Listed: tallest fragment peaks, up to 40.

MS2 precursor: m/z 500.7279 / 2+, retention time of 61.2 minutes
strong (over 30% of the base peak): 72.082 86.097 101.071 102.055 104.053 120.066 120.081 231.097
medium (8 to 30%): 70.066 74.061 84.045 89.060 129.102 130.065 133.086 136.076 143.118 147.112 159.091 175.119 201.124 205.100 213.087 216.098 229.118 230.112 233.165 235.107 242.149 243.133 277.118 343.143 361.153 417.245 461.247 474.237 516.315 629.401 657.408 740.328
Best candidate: MTQIMFET
Estimated confidence: toss-up
Other possibilities: none
Identified fragments: 86.10 = immonium L/I | 120.08 = immonium F | 120.07 = y(1) | 102.06 = y(1)-H2O | 101.07 = immonium Q | 231.10 = y(2)-H2O | 104.05 = immonium M | 84.05 = immonium E-H2O | 74.06 = immonium T | 361.15 = b(3) | 277.12 = int. FE | 474.24 = b(4) | 343.14 = b(3)-H2O | 242.15 = int. QI | 230.11 = int. TQ | 205.10 = a(2)

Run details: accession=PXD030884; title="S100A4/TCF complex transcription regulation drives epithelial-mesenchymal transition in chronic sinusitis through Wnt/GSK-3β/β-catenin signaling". Derived from Homo sapiens. Experimental condition: material: nasal mucosa tissue; clinical group: chronic rhinosinusitis. Enzyme used for proteolysis: trypsin. The measurements used Q Exactive HF as the mass spectrometer and HCD for fragmentation.